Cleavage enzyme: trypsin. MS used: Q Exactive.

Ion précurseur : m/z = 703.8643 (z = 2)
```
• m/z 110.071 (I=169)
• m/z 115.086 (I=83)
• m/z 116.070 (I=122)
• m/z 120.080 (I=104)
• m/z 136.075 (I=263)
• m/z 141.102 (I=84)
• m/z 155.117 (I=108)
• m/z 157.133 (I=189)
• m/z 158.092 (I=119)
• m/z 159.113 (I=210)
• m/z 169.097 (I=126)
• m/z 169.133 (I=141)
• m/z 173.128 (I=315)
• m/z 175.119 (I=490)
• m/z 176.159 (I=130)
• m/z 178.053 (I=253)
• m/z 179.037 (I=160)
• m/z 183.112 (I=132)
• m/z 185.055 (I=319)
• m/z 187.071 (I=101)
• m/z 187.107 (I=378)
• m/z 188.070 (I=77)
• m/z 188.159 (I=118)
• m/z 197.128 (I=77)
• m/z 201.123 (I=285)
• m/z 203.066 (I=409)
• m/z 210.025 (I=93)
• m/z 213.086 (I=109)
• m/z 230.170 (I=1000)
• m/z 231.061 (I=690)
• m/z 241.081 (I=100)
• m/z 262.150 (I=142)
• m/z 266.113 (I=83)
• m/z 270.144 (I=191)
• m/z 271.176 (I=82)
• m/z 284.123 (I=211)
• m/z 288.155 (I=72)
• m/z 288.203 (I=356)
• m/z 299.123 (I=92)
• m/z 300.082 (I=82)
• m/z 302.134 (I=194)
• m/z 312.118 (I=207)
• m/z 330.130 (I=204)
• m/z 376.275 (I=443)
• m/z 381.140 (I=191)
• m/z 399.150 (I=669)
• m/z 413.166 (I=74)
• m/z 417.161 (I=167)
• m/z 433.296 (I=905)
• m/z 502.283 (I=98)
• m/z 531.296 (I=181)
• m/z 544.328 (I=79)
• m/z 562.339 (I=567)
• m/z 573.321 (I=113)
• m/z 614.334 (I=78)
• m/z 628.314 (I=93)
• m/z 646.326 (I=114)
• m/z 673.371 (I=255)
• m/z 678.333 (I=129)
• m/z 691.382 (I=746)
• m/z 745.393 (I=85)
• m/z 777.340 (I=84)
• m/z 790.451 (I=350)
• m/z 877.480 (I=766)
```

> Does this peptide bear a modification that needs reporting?
Yes, modified as follows: a TMT 6/10/11-plex tag on K11.

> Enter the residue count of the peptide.
11 residues in total.

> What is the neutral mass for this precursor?
Subtract 1.00728 from the m/z and multiply the result by 2: 1405.714 Da.

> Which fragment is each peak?
376.275  y1
433.296  y2
562.339  y3
691.382  y4
790.451  y5
877.480  y6
231.061  b2
330.130  b3
417.161  b4
544.328  y3-18
673.371  y4-18
312.118  b3-18
399.150  b4-18
203.066  a2
302.134  a3
159.113  internal VS-28
169.097  internal VS-18
173.128  internal SI-28
183.112  internal SI-18
187.071  internal EG
187.107  internal VS
201.123  internal SI
270.144  internal SIS-18
288.155  internal SIS
230.170  cleaved tag

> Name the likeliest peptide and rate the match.
DDVSISVEEGK[TMT6plex] (0.99)

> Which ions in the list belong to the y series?
y1, y2, y3, y4, y5 and y6.

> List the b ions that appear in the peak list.
b2, b3 and b4.